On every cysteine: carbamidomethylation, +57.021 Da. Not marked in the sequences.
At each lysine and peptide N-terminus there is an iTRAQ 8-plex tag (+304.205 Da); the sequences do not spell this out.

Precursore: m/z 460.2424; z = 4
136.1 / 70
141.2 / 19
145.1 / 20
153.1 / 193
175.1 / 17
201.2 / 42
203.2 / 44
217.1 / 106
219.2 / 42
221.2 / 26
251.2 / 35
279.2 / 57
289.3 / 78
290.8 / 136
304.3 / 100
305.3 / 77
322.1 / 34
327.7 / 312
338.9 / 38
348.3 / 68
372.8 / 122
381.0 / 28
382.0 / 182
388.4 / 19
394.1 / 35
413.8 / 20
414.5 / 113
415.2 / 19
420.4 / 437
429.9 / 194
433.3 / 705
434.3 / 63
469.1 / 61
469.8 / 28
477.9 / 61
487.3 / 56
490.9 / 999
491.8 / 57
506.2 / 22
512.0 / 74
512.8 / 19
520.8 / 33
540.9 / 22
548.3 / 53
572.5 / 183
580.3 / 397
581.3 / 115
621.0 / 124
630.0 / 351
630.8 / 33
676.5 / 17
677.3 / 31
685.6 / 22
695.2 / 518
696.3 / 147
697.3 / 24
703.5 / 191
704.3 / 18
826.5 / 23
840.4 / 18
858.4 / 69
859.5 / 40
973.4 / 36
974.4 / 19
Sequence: QKDYDFEER
P(correct): 99%
Chemical formula: C67[13C]14H124N20[15N]2O26
Precursor mass error: -3.4 ppm
Explained intensity: 63%
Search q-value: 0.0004
Residues the ladder does not order: Q1-K2, F6-E7, E8-R9
Labelled peaks:
136.1 / 70 "Y immonium"
141.2 / 19 "n/a"
145.1 / 20 "n/a"
153.1 / 193 "n/a"
175.1 / 17 "n/a"
201.2 / 42 "n/a"
203.2 / 44 "n/a"
217.1 / 106 "y3++ or b1++"
219.2 / 42 "n/a"
221.2 / 26 "n/a"
251.2 / 35 "n/a"
279.2 / 57 "n/a"
289.3 / 78 "n/a"
290.8 / 136 "y4++"
304.3 / 100 "y2"
305.3 / 77 "n/a"
322.1 / 34 "n/a"
327.7 / 312 "n/a"
338.9 / 38 "n/a"
348.3 / 68 "y5++"
372.8 / 122 "n/a"
381.0 / 28 "n/a"
382.0 / 182 "n/a"
388.4 / 19 "n/a"
394.1 / 35 "n/a"
413.8 / 20 "n/a"
414.5 / 113 "n/a"
415.2 / 19 "n/a"
420.4 / 437 "n/a"
429.9 / 194 "y6++"
433.3 / 705 "y3 or b1"
434.3 / 63 "n/a"
469.1 / 61 "n/a"
469.8 / 28 "n/a"
477.9 / 61 "n/a"
487.3 / 56 "y7++"
490.9 / 999 "b3++"
491.8 / 57 "n/a"
506.2 / 22 "n/a"
512.0 / 74 "n/a"
512.8 / 19 "n/a"
520.8 / 33 "n/a"
540.9 / 22 "n/a"
548.3 / 53 "n/a"
572.5 / 183 "b4++"
580.3 / 397 "y4"
581.3 / 115 "y4 isotope"
621.0 / 124 "b5-H2O++"
630.0 / 351 "b5++"
630.8 / 33 "n/a"
676.5 / 17 "n/a"
677.3 / 31 "n/a"
685.6 / 22 "n/a"
695.2 / 518 "y5"
696.3 / 147 "y5 isotope"
697.3 / 24 "n/a"
703.5 / 191 "y8++ or b6++"
704.3 / 18 "n/a"
826.5 / 23 "n/a"
840.4 / 18 "n/a"
858.4 / 69 "y6"
859.5 / 40 "y6 isotope"
973.4 / 36 "y7"
974.4 / 19 "y7 isotope"

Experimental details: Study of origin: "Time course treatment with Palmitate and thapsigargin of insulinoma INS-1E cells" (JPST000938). Sampled organism(s): Rattus rattus. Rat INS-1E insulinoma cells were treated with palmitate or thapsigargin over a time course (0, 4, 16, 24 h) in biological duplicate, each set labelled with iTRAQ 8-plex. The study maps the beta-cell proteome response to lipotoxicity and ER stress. Digest: trypsin. Mass spectrometer LTQ Orbitrap Velos, fragmentation CID. Fragment m/z values are accurate only to about 0.5.